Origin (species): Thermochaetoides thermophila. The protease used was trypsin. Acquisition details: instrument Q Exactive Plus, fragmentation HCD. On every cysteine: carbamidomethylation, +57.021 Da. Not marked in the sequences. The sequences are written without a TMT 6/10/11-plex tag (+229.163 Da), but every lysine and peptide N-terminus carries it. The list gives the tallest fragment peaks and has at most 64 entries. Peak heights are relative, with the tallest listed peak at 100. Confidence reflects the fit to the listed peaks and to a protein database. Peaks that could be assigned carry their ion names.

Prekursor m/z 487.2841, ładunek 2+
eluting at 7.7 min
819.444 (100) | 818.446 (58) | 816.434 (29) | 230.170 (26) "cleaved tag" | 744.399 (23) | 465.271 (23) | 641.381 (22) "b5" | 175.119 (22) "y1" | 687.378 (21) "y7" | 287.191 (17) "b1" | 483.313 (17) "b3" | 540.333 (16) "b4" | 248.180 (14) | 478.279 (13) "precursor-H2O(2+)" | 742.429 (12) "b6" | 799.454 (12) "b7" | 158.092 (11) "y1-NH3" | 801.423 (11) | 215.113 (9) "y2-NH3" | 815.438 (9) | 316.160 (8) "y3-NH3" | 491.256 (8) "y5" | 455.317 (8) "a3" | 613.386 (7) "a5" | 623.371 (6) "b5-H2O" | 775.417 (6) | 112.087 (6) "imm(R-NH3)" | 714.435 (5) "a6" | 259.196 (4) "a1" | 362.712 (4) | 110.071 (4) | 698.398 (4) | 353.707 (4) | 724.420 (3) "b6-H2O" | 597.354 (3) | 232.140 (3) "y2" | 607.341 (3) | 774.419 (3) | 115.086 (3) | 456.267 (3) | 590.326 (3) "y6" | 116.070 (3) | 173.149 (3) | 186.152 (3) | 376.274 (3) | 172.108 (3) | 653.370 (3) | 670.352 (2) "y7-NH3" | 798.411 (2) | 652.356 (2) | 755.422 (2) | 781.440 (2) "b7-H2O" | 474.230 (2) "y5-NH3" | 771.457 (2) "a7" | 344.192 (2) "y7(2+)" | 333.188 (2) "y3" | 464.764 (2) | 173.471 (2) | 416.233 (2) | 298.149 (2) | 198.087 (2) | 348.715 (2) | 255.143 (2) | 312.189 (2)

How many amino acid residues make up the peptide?
8 residues in total.

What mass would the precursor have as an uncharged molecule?
Computed: 972.554 Da. Method: (m/z − 1.00728) × 2.

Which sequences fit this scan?
* GPVGTTGR	99%